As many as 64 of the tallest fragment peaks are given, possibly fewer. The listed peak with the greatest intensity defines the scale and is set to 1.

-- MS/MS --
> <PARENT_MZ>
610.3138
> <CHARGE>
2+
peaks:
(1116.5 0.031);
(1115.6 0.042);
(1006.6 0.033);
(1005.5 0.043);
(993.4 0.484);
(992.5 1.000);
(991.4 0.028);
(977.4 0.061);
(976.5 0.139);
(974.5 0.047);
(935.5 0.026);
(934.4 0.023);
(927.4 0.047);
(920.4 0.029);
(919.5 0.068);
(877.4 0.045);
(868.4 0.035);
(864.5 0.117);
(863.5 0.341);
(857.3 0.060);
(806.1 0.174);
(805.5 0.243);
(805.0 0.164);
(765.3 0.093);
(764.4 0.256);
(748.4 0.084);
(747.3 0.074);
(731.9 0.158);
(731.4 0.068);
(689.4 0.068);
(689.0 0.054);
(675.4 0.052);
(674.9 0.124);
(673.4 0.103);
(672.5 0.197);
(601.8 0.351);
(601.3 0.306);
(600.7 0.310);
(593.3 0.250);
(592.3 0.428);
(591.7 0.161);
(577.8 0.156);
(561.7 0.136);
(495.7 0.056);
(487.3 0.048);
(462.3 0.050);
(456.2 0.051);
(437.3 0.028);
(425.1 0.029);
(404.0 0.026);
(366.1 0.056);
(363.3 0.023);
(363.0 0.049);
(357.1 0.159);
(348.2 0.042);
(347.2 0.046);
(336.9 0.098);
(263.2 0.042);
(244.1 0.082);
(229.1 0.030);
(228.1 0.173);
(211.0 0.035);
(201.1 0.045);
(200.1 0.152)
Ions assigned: a_2 (200.1), b_2 (228.1), y_2 (244.1), b_3 or y_3 (357.1), b_4 (456.2), p-H2O++ (601.8), y_6-NH3 (747.3), y_6 (764.4), y_6 iso1 (765.3), y_7 (863.5), y_7 iso1 (864.5), y_8-H2O (974.5), b_8 (976.5), b_8 iso1 (977.4), y_8 (992.5), y_8 iso1 (993.4)
Best hit: NIEVEDYLPK (95%)
Modified residues: none
Chemical formula: C55H86N12O19
Calculated mass: 1218.6132 Da
Mass error: -0.1 ppm
Intensity explained: 45%
Cleavages seen: 4 of 9
Source protein: General transcription and DNA repair factor IIH helicase subunit XPD/RAD3 (RAD3, P06839)
Residues: 164-173
Organism: Saccharomyces cerevisiae
Peptide ends: one end was not made by the enzyme
Order taken from the database: N1-I2, E5-L8, P9-K10

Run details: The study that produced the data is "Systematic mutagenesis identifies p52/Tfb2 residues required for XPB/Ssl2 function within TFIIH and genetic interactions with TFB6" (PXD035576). The sample was obtained from Saccharomyces cerevisiae. Sample details: material: Rad3-protein A immunoprecipitate (TFIIH) from whole-cell extract; medium: CSM minus leucine; extract: IgG pull-down, TEV elution, trypsin digest. Digest: trypsin. Mass spectrometer used: Orbitrap Eclipse. The fragment scans are low resolution (about ±0.5 m/z).